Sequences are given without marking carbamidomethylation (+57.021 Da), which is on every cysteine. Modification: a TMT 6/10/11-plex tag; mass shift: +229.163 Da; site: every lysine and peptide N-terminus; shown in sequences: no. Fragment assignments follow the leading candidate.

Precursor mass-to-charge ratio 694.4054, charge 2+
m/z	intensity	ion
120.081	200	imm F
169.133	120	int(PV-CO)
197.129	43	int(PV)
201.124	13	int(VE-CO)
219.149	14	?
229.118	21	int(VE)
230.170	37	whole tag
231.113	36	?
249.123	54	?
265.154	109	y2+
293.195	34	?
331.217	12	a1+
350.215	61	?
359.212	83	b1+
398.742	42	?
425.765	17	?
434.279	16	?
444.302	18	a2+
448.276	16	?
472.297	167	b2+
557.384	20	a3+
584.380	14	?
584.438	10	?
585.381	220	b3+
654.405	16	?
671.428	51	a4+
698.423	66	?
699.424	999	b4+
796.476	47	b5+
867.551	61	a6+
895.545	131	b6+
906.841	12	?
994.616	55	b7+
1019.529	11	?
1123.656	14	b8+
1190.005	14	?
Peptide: ELLNPVVEFV [secure]
Precursor error: +0.1 ppm | Matched intensity: 85% | Bonds covered: 8 of 9 | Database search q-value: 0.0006 | Protein match: DNA-dependent protein kinase catalytic subunit (PRKDC, P78527) | Species: Homo sapiens | Observed mass: 1386.796 Da | Cleavage: one end was not made by the enzyme | Order not shown by the fragments: F9-V10

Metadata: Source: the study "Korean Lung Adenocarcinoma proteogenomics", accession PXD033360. Sample: Homo sapiens. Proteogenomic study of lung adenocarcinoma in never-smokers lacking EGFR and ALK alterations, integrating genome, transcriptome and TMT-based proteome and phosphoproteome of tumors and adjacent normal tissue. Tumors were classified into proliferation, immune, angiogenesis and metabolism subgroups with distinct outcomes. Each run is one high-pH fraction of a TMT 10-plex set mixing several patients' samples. Conditions of this sample: material: lung tissue; clinical group: never-smoker lung adenocarcinoma without EGFR or ALK alteration; extract: tryptic peptides, high-pH reversed-phase fraction, global proteome; fraction: 12. Proteins were cut into peptides with trypsin. Recorded with HCD fragmentation (instrument: Q Exactive).